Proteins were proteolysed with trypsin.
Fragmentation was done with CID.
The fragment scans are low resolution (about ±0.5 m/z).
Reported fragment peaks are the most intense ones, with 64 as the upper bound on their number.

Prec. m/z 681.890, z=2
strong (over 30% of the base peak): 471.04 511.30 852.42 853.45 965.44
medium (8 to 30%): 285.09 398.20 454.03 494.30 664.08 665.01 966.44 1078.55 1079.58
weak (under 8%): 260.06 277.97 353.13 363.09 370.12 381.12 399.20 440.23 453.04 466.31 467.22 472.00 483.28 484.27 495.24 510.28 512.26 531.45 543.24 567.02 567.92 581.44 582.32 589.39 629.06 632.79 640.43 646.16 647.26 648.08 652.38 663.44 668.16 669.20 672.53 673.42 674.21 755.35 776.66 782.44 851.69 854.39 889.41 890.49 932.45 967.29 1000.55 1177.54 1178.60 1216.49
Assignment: SLEAAALVPLHNK (about even)
Precursor neutral mass: 1361.765 Da
Peak identities: y3 at 398.20; y4 at 511.30; b9 at 852.42; b10 at 965.44; y3-NH3 at 381.12; y4-NH3 at 494.30; b5-H2O at 454.03; y3 isotope at 399.20; y4-NH3 isotope at 495.24; y4 isotope at 512.26; b9 isotope at 853.45; b10 isotope at 966.44